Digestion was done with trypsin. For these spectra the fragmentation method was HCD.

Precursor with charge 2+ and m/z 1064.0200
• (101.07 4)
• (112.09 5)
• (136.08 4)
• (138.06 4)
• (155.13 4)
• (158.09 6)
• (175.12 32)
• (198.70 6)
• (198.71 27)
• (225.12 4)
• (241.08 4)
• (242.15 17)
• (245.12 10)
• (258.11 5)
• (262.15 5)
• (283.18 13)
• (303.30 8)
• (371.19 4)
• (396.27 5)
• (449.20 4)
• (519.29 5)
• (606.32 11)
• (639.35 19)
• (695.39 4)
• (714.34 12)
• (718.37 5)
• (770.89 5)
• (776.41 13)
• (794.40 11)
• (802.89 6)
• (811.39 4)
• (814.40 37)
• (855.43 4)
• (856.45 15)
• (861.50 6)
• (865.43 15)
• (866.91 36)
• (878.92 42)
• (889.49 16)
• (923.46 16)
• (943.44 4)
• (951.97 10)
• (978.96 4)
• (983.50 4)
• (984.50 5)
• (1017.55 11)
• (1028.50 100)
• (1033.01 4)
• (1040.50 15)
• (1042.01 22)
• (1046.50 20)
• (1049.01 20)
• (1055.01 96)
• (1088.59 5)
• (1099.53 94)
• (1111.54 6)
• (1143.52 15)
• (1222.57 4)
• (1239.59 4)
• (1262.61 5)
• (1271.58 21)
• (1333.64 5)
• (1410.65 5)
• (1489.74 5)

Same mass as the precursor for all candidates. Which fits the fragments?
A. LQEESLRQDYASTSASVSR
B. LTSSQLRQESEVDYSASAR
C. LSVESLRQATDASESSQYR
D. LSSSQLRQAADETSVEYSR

Answer: A, LQEESLRQDYASTSASVSR.

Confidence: very strong
Peak identities:
101.07 Q immonium
112.09 R-NH3 immonium
136.08 Y immonium
158.09 y1-NH3
175.12 y1
225.12 b2-NH3
242.15 b2
245.12 y2-NH3
258.11 int QE
262.15 y2
371.19 b3
519.29 y5
606.32 y6
714.34 y13²⁺
770.89 y14²⁺
794.40 y8
814.40 y15²⁺
856.45 b7
865.43 y9
878.92 y16²⁺
943.44 y17²⁺
984.50 b8
1028.50 y10
1055.01 precursor-H2O²⁺
1099.53 b9
1143.52 y11
1262.61 b10
1271.58 y12
1333.64 b11
1410.65 y13-NH3